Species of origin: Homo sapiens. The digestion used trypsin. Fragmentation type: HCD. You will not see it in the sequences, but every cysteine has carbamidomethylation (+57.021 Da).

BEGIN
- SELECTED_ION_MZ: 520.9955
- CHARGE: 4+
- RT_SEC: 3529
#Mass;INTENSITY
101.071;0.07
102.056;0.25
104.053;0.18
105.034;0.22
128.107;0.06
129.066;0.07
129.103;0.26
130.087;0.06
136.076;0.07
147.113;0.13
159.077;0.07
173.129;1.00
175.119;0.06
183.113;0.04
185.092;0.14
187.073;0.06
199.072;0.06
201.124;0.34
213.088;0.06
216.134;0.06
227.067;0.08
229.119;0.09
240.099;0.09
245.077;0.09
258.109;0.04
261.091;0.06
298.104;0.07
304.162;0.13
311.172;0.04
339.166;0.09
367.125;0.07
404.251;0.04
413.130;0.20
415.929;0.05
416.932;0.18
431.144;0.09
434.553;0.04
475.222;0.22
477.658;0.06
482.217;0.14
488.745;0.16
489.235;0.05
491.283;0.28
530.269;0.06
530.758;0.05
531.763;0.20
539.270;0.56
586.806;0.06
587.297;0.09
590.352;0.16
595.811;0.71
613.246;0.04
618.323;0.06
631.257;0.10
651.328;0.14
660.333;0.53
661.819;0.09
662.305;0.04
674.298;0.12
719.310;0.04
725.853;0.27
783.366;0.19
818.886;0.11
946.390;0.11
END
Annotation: 173.129 a2, 595.811 y10 2+, 539.270 y9 2+, 660.333 y11 2+, 201.124 b2, 725.853 y12 2+, 129.103 y1-H2O, 102.056 immonium E, 475.222 int(MELT), 783.366 y13 2+, 104.053 immonium M, 488.745 y8 2+, 651.328 y11-H2O 2+, 147.113 y1, 818.886 y14 2+, 631.257 b6, 229.119 int(VE), 587.297 y10-NH3 2+, 245.077 int(ED), 431.144 int(EDAD), 227.067 int(ED-H2O), 159.077 int(DA-CO), 618.323 y5, 586.806 y10-H2O 2+, 187.073 int(DA), 130.087 y1-NH3, 530.269 y9-H2O 2+, 261.091 int(ME), 530.758 y9-NH3 2+, 613.246 b6-H2O, 183.113 b2-H2O
Matches:
1. TVEDADMELTSRDEGERK (very high)
Molecular formula: C82H137N25O36S; Theoretical neutral mass: 2079.9379 Da; Backbone bonds with an ion: 10 of 17; Precursor neutral mass: 2079.953 Da; Residues whose order the peaks leave open: T1-V2, E3-D4, S11-D13, E14-R17